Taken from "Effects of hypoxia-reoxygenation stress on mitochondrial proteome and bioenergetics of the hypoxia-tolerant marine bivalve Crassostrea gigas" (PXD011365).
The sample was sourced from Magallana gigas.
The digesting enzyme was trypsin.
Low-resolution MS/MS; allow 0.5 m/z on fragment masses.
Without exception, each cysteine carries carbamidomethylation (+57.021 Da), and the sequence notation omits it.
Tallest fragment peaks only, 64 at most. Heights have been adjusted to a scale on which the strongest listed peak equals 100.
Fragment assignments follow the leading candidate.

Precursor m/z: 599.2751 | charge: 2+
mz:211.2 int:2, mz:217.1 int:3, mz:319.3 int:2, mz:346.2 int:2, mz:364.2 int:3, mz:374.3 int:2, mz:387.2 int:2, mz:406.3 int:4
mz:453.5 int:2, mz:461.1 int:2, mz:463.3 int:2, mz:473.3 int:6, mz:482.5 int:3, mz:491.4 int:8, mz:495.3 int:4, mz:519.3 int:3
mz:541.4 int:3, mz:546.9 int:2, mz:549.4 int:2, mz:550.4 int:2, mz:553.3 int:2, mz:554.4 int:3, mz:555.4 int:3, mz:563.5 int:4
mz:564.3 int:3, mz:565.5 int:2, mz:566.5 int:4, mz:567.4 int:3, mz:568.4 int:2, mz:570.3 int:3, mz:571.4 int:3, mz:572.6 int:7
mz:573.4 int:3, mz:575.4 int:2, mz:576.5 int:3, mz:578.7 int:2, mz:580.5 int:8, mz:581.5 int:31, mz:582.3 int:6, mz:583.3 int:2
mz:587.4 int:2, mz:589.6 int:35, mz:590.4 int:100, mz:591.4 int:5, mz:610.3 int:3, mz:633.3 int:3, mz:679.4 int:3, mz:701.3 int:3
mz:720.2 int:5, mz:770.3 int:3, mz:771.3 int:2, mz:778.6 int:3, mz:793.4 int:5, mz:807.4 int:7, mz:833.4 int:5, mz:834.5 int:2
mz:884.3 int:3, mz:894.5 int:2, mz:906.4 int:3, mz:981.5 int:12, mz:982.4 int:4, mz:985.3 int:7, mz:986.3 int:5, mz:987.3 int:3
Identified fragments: 319.3: y3, 406.3: y4, 793.4: y7, 894.5: y8, 981.5: y9, 217.1: b2, 387.2: b4-18, 590.4: parent-18^2, 982.4: y9+i
Proposed peptide: SESTNCLSATK
P(correct): 99%
Other possibilities: none found
Modifications: only the fixed ones
Molecular formula: C46H80N14O21S
Calculated mass: 1196.5343 Da
Explained intensity: 35%
Bond coverage: 5 of 10
Stretches of unproven order: S1-E2, N5-L7, A9-K11